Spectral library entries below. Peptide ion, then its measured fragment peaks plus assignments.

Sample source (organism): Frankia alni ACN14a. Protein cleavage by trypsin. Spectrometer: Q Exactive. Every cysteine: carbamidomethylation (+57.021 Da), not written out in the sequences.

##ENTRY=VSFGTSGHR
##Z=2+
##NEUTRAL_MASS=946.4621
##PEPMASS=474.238
70.066 | 29; 72.082 | 100 <immonium V>; 74.061 | 7 <immonium T>; 84.082 | 9; 86.097 | 17; 110.072 | 13 <immonium H>
112.087 | 6 <immonium R-NH3>; 120.081 | 90 <immonium F>; 129.103 | 12; 136.076 | 18; 159.113 | 54 <a2>; 175.119 | 53 <y1>
187.108 | 39 <b2>; 205.097 | 7 <internal FG>; 207.113 | 32 <internal SF-CO>; 235.106 | 10 <internal SF>; 249.160 | 9; 262.151 | 10
270.138 | 9 <y5-H2O^2>; 279.143 | 7 <y5^2>; 298.649 | 9 <y6-H2O^2>; 307.653 | 8 <y6^2>; 327.673 | 11; 369.199 | 12 <y3>
372.183 | 23 <y7-H2O^2>; 381.188 | 20 <y7^2>; 381.874 | 6; 415.698 | 7 <y8-H2O^2>; 424.705 | 11 <y8^2>; 455.254 | 11
456.229 | 25 <y4>; 523.273 | 20; 557.279 | 26 <y5>; 572.315 | 10; 596.291 | 10 <y6-H2O>; 614.300 | 88 <y6>
672.354 | 12; 717.383 | 7; 761.368 | 45 <y7>; 848.399 | 26 <y8>
Estimated probability: 0.99

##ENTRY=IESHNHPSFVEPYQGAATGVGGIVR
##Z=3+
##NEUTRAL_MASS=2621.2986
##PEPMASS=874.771
233.129 | 24 <internal PY-CO>; 261.123 | 16 <internal PY>; 278.150 | 6; 292.130 | 6 <internal YQ>; 389.182 | 26 <internal PYQ>; 451.707 | 5 <b8^2>
501.315 | 21 <y5>; 516.240 | 12 <b9-H2O^2>; 525.243 | 11 <b9^2>; 534.301 | 7 <y12-H2O^2>; 560.271 | 6 <internal PSFVE>; 560.779 | 9
574.779 | 13 <b10^2>; 581.269 | 6 <b5>; 600.386 | 7 <y6>; 639.299 | 26 <b11^2>; 657.407 | 35 <y7>; 664.854 | 9 <y14-NH3^2>
673.370 | 14 <y14^2>; 687.826 | 20 <b12^2>; 690.330 | 12 <a6>; 718.327 | 32 <b6>; 755.859 | 6; 758.453 | 47 <y8>
829.491 | 45 <y9>; 833.384 | 11 <b14^2>; 861.896 | 11 <b15^2>; 897.416 | 7 <b16^2>; 900.527 | 22 <y10>; 957.549 | 100 <y11>
1035.469 | 7; 1049.483 | 11 <b9>; 1068.587 | 15 <y12-NH3>; 1085.608 | 35 <y12>; 1148.554 | 22 <b10>; 1248.673 | 15 <y13>
1249.625 | 10; 1277.593 | 72 <b11>; 1345.725 | 34 <y14>; 1537.713 | 10 <b13>
Estimated probability: 0.99

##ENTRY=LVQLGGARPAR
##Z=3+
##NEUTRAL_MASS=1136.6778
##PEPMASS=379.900
84.045 | 16 <immonium Q-NH3>; 86.097 | 100 <immonium L/I>; 101.071 | 13 <immonium Q>; 110.072 | 68; 120.081 | 64; 129.102 | 16
157.133 | 21; 158.093 | 11 <y1-NH3>; 165.100 | 10; 169.133 | 14; 175.119 | 81 <y1>; 185.165 | 39 <a2>
191.118 | 41; 197.129 | 14; 239.114 | 13; 270.156 | 92; 274.187 | 10; 285.134 | 11
310.150 | 19; 312.168 | 11; 329.193 | 84; 342.699 | 14 <y7^2>; 343.208 | 11 <y3>; 343.690 | 21
399.240 | 21 <y8^2>; 402.246 | 46; 419.242 | 12; 423.236 | 12; 428.263 | 12; 454.264 | 13
454.757 | 21 <y9-NH3^2>; 463.270 | 58 <y9^2>; 512.806 | 22 <y10^2>; 539.306 | 49; 549.240 | 10; 563.299 | 11
608.313 | 19; 609.318 | 20; 645.329 | 17; 708.384 | 14
Estimated probability: 0.99